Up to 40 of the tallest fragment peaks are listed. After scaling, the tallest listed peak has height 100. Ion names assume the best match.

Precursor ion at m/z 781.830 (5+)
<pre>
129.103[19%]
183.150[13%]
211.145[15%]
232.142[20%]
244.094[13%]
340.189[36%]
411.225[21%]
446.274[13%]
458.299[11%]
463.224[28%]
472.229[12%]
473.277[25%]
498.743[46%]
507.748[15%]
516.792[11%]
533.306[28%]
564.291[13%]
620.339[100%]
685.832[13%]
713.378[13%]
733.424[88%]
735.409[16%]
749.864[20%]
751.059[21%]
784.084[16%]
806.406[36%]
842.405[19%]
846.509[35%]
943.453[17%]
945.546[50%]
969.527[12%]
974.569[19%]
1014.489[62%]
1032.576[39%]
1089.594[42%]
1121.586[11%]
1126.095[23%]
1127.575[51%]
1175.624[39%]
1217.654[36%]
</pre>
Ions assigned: 458.299 = y4, 735.409 = y6 +YN, 945.546 = y8 +PL, 473.277 = y8 2+, 1032.576 = y9 +S, 516.792 = y9 2+, 620.339 = b10 2+, 713.378 = b12 2+ +DA, 1126.095 = b20 2+, 751.059 = b20 3+, 1175.624 = b21 2+ +V, 784.084 = b21 3+, 129.103 = y1-H2O, 211.145 = b2-NH3, 340.189 = int PLE, 411.225 = int PLEA, 463.224 = int LYDA
Best hit: VKYEDKISLYDAKGNLVAENVPLEAISPLYNPTIK (confidence 60%)
Another precursor seems to contribute: KGGEGGVDAATAIQDQLISSTLGR/3 at m/z 782.08, with 232.142 = y2, 446.274 = y4, 533.306 = y5, 733.424 = y7, 842.405 = b10, 846.509 = y8, 943.453 = b11, 974.569 = y9, 1014.489 = b12, 1089.594 = y10, 1127.575 = b13, 1217.654 = y11

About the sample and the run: Species listed for the study: Nitratidesulfovibrio vulgaris str. Hildenborough and Methanococcus maripaludis S2. Recorded for this sample: material: whole cells; medium: CCMA medium, anaerobic, 37 °C; time: stationary phase. The digesting enzyme was trypsin. Which instrument and fragmentation? Orbitrap Exploris 480 and HCD.